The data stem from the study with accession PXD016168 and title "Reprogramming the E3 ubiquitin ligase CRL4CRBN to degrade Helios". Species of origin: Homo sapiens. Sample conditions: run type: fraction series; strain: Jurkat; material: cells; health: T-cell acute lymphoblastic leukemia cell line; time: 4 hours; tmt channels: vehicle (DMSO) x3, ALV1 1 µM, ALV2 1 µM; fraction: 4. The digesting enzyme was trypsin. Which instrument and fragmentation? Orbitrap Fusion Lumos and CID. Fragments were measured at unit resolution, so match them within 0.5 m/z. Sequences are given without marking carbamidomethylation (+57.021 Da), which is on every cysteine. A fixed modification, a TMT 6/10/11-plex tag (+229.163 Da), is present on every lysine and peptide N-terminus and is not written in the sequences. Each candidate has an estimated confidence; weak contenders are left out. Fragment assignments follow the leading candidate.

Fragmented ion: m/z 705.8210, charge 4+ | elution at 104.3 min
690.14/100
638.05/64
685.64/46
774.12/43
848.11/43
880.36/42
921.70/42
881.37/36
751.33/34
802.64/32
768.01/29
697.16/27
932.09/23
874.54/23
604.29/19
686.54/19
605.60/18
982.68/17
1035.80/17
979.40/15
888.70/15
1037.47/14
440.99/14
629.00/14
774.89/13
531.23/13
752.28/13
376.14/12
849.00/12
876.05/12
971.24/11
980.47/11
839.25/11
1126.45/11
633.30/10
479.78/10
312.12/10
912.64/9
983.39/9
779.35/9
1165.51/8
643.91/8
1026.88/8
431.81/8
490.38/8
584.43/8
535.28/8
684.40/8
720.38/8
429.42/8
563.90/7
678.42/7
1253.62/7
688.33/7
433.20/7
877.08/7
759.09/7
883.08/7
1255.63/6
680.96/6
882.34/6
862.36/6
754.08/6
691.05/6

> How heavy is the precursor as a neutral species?
Result 2819.255 Da; calc: (m/z − 1.00728) × 4.

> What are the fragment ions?
ion	m/z
y2	312.12
y5^2	376.14
b5^2	429.42
b6^2	479.78
y7^2 or b2	490.38
y8^2	563.90
y4	604.29
b9^2	638.05
y9^2	643.91
b4	720.38
y5	751.33
y5 M+1	752.28
b11^2	768.01
y11^2	774.12
b12^2	848.11
y6-H2O	862.36
y6	880.36
y13^2	888.70
b13^2	921.70
y14^2	932.09
b14^2	971.24
y7	979.40
y7 M+1	980.47
y15^2	982.68
b15-NH3^2 or b15-H2O^2	1026.88
b15^2	1035.80
y8	1126.45

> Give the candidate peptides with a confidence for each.
* M[Oxidation]ITEHTSNDPYCFVEFYEHR	99%

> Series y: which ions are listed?
y2, y4, y5, y6, y7, y8, y9, y11, y13, y14 and y15.